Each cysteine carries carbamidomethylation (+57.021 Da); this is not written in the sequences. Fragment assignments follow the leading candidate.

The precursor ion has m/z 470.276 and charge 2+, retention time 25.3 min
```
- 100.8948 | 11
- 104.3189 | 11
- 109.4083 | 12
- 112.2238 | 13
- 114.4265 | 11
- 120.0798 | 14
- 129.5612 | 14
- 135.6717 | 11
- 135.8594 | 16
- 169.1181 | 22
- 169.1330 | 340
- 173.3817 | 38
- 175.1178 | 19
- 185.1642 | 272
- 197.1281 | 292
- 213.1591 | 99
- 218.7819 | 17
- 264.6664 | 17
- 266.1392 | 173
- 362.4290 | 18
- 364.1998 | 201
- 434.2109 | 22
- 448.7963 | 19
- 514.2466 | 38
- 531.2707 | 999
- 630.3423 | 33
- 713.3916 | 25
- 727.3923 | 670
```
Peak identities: 175.1178: y1 +R, 531.2707: y4 +PMQ, 266.1392: y4^2+, 630.3423: y5 +V, 727.3923: y6 +P, 364.1998: y6^2+, 213.1591: b2 +LV, 514.2466: y4-17, 185.1642: a2, 169.1330: internal-VP-28, 197.1281: internal-VP
Leading candidate: LVPVPMQR
Match confidence: 0.99
Backbone bonds with an ion: 4 of 7
From protein: cysteine-S-conjugate beta-lyase (patB, A0A0D8FX10)
Protein positions: 135-142
Organism: Ferrimicrobium acidiphilum
Precursor neutral mass: 938.537 Da
Termini: one end was not made by the enzyme

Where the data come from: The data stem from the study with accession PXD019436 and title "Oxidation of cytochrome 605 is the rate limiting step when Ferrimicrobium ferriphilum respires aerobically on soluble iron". The sample was sourced from Ferrimicrobium acidiphilum DSM 19497. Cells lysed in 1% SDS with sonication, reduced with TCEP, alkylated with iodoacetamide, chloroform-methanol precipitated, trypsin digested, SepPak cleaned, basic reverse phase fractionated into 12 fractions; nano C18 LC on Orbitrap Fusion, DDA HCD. Sample conditions: strain: DSM 19497; material: cells. Protease used: trypsin. Peptides were fragmented with HCD and the spectra were recorded on Orbitrap Fusion.